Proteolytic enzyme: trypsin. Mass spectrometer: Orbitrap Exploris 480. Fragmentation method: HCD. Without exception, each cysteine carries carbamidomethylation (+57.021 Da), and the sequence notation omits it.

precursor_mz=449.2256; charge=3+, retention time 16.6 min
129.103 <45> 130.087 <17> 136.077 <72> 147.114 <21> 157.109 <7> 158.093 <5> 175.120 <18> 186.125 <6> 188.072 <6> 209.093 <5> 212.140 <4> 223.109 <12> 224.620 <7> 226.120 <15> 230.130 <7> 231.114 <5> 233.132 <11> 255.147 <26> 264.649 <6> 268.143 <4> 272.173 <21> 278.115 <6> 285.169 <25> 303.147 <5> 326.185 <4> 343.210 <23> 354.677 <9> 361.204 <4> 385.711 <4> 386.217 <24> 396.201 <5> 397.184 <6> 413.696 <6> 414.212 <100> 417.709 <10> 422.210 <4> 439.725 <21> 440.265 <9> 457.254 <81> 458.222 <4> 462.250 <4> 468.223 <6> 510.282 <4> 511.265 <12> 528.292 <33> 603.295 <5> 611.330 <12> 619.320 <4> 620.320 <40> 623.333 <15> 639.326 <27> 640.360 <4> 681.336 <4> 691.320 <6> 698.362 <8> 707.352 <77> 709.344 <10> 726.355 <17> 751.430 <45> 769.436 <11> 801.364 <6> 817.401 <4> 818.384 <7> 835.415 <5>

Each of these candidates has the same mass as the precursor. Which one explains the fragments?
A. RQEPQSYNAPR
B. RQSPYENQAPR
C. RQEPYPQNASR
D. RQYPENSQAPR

A
The b and y ions that match come to 12 for A, 4 for B, 5 for C and 5 for D.

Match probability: 99%
Fragment annotation: 136.077 [imm(Y)], 157.109 [y1-18], 158.093 [y1-17], 175.120 [y1], 226.120 [int(PQ)], 255.147 [y2-17], 268.143 [b2-17], 272.173 [y2], 278.115 [int(YN)], 285.169 [b2], 326.185 [y3-17], 343.210 [y3], 354.677 [b6-18(2+)], 386.217 [a3], 396.201 [b3-18], 397.184 [b3-17], 414.212 [b3], 457.254 [y4], 458.222 [y8-17(2+)], 511.265 [b4], 603.295 [y5-17], 611.330 [a5], 620.320 [y5], 639.326 [b5], 698.362 [a6], 707.352 [y6], 726.355 [b6], 817.401 [y7-18], 818.384 [y7-17], 835.415 [y7]